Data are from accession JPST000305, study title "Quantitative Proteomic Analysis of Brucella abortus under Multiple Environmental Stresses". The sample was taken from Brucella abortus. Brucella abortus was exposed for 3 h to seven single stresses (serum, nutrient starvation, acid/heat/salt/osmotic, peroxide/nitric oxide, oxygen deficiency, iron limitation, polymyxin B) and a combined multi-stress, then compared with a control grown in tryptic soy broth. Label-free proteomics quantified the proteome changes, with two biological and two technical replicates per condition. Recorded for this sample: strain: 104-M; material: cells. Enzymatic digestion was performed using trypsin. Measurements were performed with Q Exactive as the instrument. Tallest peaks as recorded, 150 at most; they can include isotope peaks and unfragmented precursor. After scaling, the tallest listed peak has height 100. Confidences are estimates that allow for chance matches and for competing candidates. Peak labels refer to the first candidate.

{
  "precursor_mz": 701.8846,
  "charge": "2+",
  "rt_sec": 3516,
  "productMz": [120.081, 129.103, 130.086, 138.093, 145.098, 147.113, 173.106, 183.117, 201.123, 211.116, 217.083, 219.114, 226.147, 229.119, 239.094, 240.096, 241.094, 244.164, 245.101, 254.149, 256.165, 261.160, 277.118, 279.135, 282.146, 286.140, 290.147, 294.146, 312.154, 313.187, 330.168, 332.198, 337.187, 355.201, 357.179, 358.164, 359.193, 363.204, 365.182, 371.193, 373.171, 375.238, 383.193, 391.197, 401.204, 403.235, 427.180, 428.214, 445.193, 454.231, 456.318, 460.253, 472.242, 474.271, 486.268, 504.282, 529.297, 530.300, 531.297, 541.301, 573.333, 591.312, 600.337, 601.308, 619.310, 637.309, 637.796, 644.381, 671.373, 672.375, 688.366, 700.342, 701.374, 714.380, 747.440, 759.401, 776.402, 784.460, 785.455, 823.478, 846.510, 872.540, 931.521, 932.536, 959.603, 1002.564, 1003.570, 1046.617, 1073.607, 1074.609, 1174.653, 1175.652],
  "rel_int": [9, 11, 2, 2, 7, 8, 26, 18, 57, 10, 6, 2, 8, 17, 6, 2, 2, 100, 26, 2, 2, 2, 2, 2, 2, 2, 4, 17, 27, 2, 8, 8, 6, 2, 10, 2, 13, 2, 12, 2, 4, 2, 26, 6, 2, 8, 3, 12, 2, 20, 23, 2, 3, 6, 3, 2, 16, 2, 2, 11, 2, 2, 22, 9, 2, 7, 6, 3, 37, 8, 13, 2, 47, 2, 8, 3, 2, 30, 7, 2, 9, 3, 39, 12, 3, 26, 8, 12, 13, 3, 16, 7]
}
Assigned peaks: y(1) +K at 147.113, y(2) +P at 244.164, y(3) +D at 359.193, y(5) +GI at 529.297, y(6) +A at 600.337, y(7) +A at 671.373, y(8) +L at 784.460, y(9) +F at 931.521, y(10) +A at 1002.564, y(11) +A at 1073.607, y(12) +T at 1174.653, b(2) +EV at 229.119, b(3) +T at 330.168, b(4) +A at 401.204, b(5) +A at 472.242, b(6) +F at 619.310, y(1)-18 at 129.103, y(1)-17 at 130.086, b(3)-18 at 312.154, b(4)-18 at 383.193, b(5)-18 at 454.231, b(7)-18 at 714.380, a(2) at 201.123, a(6) at 591.312, internal-AF at 219.114, internal-LAA at 256.165, internal-FL at 261.160, internal-GID at 286.140, internal-LAAG at 313.187, internal-AFL at 332.198, internal-AGID at 357.179, internal-TAAF at 391.197, internal-AAFL at 403.235, immonium F at 120.081, y(5)+i at 530.300, y(7)+i at 672.375, y(10)+i at 1003.570, y(11)+i at 1074.609, y(12)+i at 1175.652
Match: EVTAAFLAAGIDPK
Chance of being right: 99%
Modified residues: none | Elemental formula: C64H103N15O20 | Precursor mass error: +3.0 ppm | Explained intensity: 60% | Backbone bonds with an ion: 11 of 13 | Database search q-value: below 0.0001 | Protein: Tryptophan--tRNA ligase (trpS, Q57FN2) | Residues: 94-107 | Species: Brucella abortus | Neutral mass: 1401.755 Da